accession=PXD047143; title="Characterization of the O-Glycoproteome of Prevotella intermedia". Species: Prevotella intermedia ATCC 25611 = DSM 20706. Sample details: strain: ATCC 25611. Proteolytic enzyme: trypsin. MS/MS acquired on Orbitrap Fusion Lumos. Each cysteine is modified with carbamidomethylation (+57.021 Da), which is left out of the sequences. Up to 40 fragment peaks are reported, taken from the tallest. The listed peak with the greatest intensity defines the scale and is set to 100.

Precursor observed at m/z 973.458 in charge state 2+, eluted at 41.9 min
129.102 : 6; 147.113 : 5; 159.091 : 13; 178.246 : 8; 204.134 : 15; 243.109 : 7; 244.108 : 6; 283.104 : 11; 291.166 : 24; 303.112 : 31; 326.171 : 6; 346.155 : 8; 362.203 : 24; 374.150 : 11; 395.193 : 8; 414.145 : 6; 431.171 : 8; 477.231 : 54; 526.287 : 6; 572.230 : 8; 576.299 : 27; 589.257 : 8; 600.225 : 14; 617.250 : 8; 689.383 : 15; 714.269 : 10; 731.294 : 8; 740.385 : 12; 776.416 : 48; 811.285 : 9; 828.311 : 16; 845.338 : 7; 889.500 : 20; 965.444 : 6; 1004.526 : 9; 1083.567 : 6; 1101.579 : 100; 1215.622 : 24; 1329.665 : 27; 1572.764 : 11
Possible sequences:
* MGNAGWNNPDISLVDASGK 99%
Modifications: none
Calculated mass: 1944.9000 Da
Explained intensity: 90%
Backbone bonds with an ion: 16 of 18
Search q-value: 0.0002
Termini: one end was not made by the enzyme
Order taken from the database: M1-N3
Labelled peaks: 129.102 [y1-H2O], 147.113 [y1], 159.091 [immonium W], 204.134 [y2], 243.109 [internal-GNA], 244.108 [internal-GW], 291.166 [y3], 303.112 [b3], 326.171 [internal-PDI], 346.155 [a4], 362.203 [y4], 374.150 [b4], 414.145 [b5-NH3], 431.171 [b5], 477.231 [y5], 526.287 [internal-PDISL], 576.299 [y6], 589.257 [a6], 600.225 [b6-NH3], 617.250 [b6], 689.383 [y7], 714.269 [b7-NH3], 731.294 [b7], 776.416 [y8], 828.311 [b8-NH3], 845.338 [b8], 889.500 [y9], 1004.526 [y10], 1083.567 [y11-H2O], 1101.579 [y11], 1215.622 [y12], 1329.665 [y13], 1572.764 [y15]